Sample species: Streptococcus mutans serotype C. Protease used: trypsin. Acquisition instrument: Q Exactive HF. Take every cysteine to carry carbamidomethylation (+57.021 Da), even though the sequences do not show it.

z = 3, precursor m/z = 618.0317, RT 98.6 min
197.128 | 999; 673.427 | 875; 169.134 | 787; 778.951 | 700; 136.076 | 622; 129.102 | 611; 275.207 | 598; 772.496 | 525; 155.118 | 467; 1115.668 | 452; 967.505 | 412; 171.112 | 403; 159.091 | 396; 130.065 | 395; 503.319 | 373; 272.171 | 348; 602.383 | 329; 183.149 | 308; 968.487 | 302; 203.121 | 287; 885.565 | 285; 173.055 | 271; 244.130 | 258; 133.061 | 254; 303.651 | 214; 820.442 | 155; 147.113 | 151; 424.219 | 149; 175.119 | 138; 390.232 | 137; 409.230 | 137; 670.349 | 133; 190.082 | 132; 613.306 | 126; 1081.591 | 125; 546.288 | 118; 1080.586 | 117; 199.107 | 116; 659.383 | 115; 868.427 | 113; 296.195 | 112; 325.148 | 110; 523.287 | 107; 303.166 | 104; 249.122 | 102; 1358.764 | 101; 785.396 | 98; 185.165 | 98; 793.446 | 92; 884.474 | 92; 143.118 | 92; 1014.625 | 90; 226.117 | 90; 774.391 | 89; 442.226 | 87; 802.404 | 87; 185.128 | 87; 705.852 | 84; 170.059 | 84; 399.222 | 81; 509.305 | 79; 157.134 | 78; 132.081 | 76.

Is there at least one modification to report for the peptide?
Modifications to report: none.

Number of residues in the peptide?
Residue count: 18.

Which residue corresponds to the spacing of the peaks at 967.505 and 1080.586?
The spacing comes out at 113.081. That corresponds to leucine or isoleucine (L/I), residue mass 113.084.

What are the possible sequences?
1. VPVPTGSVTELVAVLDKK (0.99)

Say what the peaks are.
mz,ion
129.102,y(1)-18
143.118,int. VA-28
147.113,y(1)
169.134,a(2)
171.112,int. VA
197.128,b(2)
199.107,int. PT
244.130,int. DK
275.207,y(2)
296.195,b(3)
390.232,y(3)
399.222,int. AVLD
442.226,int. PTGSV
503.319,y(4)
602.383,y(5)
673.427,y(6)
772.496,y(7)
778.951,y(15)^2
820.442,b(9)-18
885.565,y(8)
967.505,b(10)
1014.625,y(9)
1080.586,b(11)
1081.591,b(11) iso1
1115.668,y(10)
1358.764,y(13)

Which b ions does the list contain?
b2, b3, b10 and b11.

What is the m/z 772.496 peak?
m/z 772.496 represents y(7), namely the last 7 residues (VAVLDKK), charge 1+.

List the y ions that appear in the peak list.
y1, y2, y3, y4, y5, y6, y7, y8, y9, y10, y13 and y15.